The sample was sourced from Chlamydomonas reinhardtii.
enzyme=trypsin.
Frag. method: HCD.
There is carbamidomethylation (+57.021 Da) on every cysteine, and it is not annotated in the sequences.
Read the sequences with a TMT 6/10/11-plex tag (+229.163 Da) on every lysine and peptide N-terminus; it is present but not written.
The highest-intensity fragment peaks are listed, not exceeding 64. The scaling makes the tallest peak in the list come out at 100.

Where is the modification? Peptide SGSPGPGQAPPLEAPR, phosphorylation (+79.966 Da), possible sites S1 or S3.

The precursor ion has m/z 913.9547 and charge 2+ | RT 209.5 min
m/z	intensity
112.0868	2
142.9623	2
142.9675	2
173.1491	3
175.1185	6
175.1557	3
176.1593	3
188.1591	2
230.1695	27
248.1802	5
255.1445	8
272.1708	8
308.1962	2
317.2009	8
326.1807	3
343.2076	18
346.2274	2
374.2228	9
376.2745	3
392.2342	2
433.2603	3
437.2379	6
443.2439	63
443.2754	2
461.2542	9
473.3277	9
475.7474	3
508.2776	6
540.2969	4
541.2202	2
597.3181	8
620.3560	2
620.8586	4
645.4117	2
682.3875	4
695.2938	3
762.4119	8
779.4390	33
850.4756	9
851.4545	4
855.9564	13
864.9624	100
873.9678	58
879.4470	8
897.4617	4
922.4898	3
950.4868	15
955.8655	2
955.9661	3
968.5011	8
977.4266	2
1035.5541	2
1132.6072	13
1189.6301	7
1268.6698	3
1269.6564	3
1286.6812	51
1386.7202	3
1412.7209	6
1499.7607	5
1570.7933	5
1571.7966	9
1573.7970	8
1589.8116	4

b1 at 317.2009 and b2 at 374.2228 can be matched with the modification on S3, but not with it on S1. The site turns out to be S3: SGS(+79.97)PGPGQAPPLEAPR.

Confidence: 0.99
Fragment matches: {"175.1185": "y1", "272.1708": "y2", "343.2076": "y3", "682.3875": "y6", "779.4390": "y7", "850.4756": "y8", "1035.5541": "y10", "1132.6072": "y11", "1189.6301": "y12", "1286.6812": "y13", "317.2009": "b1", "374.2228": "b2", "541.2202": "b3", "695.2938": "b5", "977.4266": "b8", "255.1445": "y2-NH3", "326.1807": "y3-NH3", "762.4119": "y7-NH3", "1268.6698": "y13-H2O", "1269.6564": "y13-NH3", "1412.7209": "y15-H3PO4", "443.2439": "b3-H3PO4", "540.2969": "b4-H3PO4", "597.3181": "b5-H3PO4", "879.4470": "b8-H3PO4", "950.4868": "b9-H3PO4", "1386.7202": "b13-H3PO4", "346.2274": "a2", "864.9624": "prec-H3PO4^2", "308.1962": "int PPL", "437.2379": "int PPLE", "508.2776": "int PPLEA", "112.0868": "immonium R-NH3", "230.1695": "intact tag"}